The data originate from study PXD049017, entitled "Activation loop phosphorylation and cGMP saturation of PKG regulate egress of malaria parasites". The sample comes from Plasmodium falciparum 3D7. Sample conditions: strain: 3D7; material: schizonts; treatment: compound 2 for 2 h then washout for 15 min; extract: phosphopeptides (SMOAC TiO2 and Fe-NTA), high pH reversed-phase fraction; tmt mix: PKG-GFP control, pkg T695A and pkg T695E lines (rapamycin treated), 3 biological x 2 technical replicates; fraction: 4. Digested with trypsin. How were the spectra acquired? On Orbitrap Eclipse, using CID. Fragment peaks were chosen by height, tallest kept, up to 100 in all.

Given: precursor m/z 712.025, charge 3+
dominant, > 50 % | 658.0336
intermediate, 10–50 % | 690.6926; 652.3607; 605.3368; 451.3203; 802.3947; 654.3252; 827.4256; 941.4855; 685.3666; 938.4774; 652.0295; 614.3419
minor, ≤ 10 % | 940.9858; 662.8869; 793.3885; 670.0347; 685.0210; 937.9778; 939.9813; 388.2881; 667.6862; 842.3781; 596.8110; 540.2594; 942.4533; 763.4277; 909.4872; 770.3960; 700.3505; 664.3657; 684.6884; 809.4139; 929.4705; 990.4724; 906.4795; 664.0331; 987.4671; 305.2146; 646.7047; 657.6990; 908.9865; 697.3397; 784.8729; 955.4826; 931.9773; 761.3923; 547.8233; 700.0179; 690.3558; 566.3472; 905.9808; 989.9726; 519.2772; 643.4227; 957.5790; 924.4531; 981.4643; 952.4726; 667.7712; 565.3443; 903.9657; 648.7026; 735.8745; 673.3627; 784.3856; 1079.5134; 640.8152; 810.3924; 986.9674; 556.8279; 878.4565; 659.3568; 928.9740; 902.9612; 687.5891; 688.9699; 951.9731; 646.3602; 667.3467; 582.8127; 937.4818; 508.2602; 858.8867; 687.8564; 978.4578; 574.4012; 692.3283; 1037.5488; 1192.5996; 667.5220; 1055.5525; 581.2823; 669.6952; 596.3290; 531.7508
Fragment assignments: [(690.6926, "precursor-CH4SO 3+"), (605.3368, "b8-H3PO4 2+"), (451.3203, "y1"), (654.3252, "b8 2+"), (827.4256, "y4"), (793.3885, "b11-H3PO4 2+"), (842.3781, "b11 2+"), (596.8110, "b7 2+"), (540.2594, "y6 2+"), (942.4533, "y5"), (763.4277, "y4-CH4SO"), (809.4139, "y4-H2O"), (305.2146, "tag ion"), (697.3397, "y9 2+"), (547.8233, "b7-H3PO4 2+"), (566.3472, "y2"), (519.2772, "b6-H2O 2+"), (643.4227, "b3-H3PO4"), (957.5790, "b6-H3PO4"), (735.8745, "b10-H3PO4 2+"), (1079.5134, "y6"), (810.3924, "y4-NH3"), (878.4565, "y5-CH4SO"), (508.2602, "y6-CH4SO 2+"), (858.8867, "y11 2+"), (574.4012, "b2"), (1037.5488, "b6-H2O"), (1055.5525, "b6"), (531.7508, "y6-NH3 2+")]
Peptide matches:
  [+304.2071]-IRS[+79.9663]NSLHDM[+15.9949]NDK[+304.2071] | fairly high, 90%
  [+304.2071]-IRSNS[+79.9663]LHDM[+15.9949]NDK[+304.2071] | very low, 10%
Formula: C73[13C]14H147N22[15N]4O31PS
Calculated monoisotopic mass: 2133.0535 Da
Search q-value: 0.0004
Order not fixed by the main ion series: N4-L6, M9-N10